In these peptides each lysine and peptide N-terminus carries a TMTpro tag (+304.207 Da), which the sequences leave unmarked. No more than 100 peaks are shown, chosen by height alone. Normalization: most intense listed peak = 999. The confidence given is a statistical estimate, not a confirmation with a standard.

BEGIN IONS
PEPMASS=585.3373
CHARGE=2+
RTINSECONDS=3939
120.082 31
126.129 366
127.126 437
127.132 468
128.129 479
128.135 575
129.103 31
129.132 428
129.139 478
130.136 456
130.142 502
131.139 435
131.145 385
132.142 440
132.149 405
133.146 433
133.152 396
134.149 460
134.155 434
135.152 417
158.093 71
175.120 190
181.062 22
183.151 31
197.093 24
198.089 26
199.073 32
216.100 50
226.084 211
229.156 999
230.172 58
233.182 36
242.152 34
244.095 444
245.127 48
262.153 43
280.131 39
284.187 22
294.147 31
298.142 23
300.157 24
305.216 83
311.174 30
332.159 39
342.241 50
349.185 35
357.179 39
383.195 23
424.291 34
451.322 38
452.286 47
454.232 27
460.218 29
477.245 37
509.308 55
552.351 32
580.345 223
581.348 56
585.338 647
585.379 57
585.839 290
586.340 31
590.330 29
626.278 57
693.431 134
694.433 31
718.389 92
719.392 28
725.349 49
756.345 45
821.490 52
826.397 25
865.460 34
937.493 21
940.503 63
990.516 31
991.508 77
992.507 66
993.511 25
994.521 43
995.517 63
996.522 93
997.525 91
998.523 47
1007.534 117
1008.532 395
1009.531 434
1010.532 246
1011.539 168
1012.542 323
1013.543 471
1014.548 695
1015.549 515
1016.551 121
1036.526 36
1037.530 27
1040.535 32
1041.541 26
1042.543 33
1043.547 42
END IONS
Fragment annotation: 175.12 [y1] | 262.15 [y2] | 349.19 [y3] | 477.25 [y4] | 590.33 [y5] | 718.39 [y7] | 452.29 [b1] | 509.31 [b2] | 580.35 [b3] | 693.43 [b4] | 821.49 [b5] | 158.09 [y1-NH3] | 245.13 [y2-NH3] | 332.16 [y3-NH3] | 460.22 [y4-NH3] | 424.29 [a1] | 552.35 [a3] | 585.34 [prec 2+] | 120.08 [imm(F)] | 305.22 [tag ion] | 126.13 [reporter] | 127.13 [reporter] | 127.13 [reporter] | 128.13 [reporter] | 128.14 [reporter] | 129.13 [reporter] | 129.14 [reporter] | 130.14 [reporter] | 130.14 [reporter] | 131.14 [reporter] | 131.15 [reporter] | 132.14 [reporter] | 132.15 [reporter] | 133.15 [reporter] | 133.15 [reporter] | 134.15 [reporter] | 134.16 [reporter] | 135.15 [reporter] | 581.35 [b3 M+1] | 585.84 [prec 2+ M+1] | 586.34 [prec 2+ M+2] | 694.43 [b4 M+1] | 719.39 [y7 M+1]
Matches:
  FGALQSSR 99%
Molecular formula: C45[13C]7H85N13[15N]2O15; Theoretical neutral mass: 1168.6525 Da; Precursor mass error: +6.4 ppm; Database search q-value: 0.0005; Protein match: Pyruvate dehydrogenase phosphatase regulatory subunit, mitochondrial (Pdpr, Q7TSQ8); Protein positions: 419-426; Organism: Mus musculus; Neutral mass: 1168.660 Da; Order not fixed by the main ion series: none

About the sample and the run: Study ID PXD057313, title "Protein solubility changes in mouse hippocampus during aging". organism=Mus musculus. Sample details: run type: fraction series; material: hippocampus; fraction: 9. For digestion, trypsin was used. Instrument and fragmentation method: Orbitrap Exploris 480, HCD.